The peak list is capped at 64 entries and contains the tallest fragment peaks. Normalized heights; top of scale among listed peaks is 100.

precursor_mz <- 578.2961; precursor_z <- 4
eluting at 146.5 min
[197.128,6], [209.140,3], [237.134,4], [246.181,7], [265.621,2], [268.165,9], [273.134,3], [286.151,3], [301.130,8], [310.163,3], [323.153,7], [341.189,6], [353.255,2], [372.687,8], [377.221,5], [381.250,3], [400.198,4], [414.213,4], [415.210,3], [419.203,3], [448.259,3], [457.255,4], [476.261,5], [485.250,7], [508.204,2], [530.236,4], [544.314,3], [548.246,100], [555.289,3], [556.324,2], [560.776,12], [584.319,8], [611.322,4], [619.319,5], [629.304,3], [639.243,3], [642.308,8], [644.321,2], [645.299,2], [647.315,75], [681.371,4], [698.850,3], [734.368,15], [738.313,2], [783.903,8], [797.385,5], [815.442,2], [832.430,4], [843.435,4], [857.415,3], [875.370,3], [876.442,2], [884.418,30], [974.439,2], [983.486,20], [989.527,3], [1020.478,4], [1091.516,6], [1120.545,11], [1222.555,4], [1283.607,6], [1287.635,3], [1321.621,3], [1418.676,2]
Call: ERFDVPVAIYHVSGEYAMVK - 0.99
Modifications: none
Molecular formula: C106H160N26O30S
Calculated mass: 2309.1514 Da
Precursor error: +1.7 ppm
Bonds covered: 15 of 19
Protein match: Delta-aminolevulinic acid dehydratase (hemB, Q8KCJ0)
Protein positions: 267-286
Protein's organism: Chlorobaculum tepidum
Observed mass: 2309.155 Da
Residues the ladder does not order: E1-R2, F3-D4, G14-E15, V19-K20
Fragment matches: 197.128 [int. VP] | 209.140 [int. HV-CO] | 237.134 [int. HV] | 246.181 [y2] | 265.621 [b4-H2O²⁺] | 268.165 [int. PVA] | 273.134 [int. YH-CO] | 286.151 [b2] | 301.130 [int. YH] | 372.687 [b6²⁺] | 377.221 [y3] | 381.250 [int. PVAI] | 400.198 [int. YHV] | 414.213 [int. IYH] | 415.210 [b3-H2O] | 419.203 [int. RFD] | 448.259 [y4] | 485.250 [int. AIYH] | 530.236 [b4-H2O] | 544.314 [int. PVAIY] | 548.246 [b4] | 555.289 [y15³⁺] | 560.776 [y10²⁺] | 611.322 [y5] | 619.319 [a5] | 629.304 [b5-H2O] | 642.308 [y11²⁺] | 647.315 [b5] | 681.371 [int. PVAIYH] | 698.850 [y12²⁺] | 734.368 [y13²⁺] | 783.903 [y14²⁺] | 797.385 [y7] | 815.442 [a7] | 832.430 [y15²⁺] | 843.435 [b7] | 884.418 [y8] | 983.486 [y9] | 1120.545 [y10] | 1283.607 [y11]

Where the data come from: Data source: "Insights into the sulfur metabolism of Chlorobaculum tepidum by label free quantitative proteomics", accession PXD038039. The biological material was derived from Chlorobaculum tepidum TLS. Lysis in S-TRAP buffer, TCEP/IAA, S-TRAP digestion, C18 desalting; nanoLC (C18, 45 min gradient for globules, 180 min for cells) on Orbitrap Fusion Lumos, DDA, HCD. Conditions of this sample: material: whole cell lysate; time: 20 hours post incubation. Digestion of the proteins employed trypsin. Method used for fragmentation: HCD.